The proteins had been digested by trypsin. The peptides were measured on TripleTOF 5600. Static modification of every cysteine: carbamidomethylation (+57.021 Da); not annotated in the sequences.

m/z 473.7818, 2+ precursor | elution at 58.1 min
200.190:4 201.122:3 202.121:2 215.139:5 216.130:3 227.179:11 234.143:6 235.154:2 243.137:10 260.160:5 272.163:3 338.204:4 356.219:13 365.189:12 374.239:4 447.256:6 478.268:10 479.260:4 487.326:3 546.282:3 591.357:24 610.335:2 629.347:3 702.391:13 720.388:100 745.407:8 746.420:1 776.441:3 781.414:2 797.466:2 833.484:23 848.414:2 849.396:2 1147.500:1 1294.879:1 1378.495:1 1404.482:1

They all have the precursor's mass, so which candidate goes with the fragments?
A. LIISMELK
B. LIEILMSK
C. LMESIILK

B, LIEILMSK. Matched b and y ions per candidate: 3 for A, 8 for B and 1 for C.

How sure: highly likely
Annotation: 215.139 [int(IE-28)]; 227.179 [b2]; 234.143 [y2]; 243.137 [int(IE)]; 338.204 [b3-18]; 356.219 [b3]; 365.189 [y3]; 478.268 [y4]; 591.357 [y5]; 702.391 [y6-18]; 720.388 [y6]; 833.484 [y7]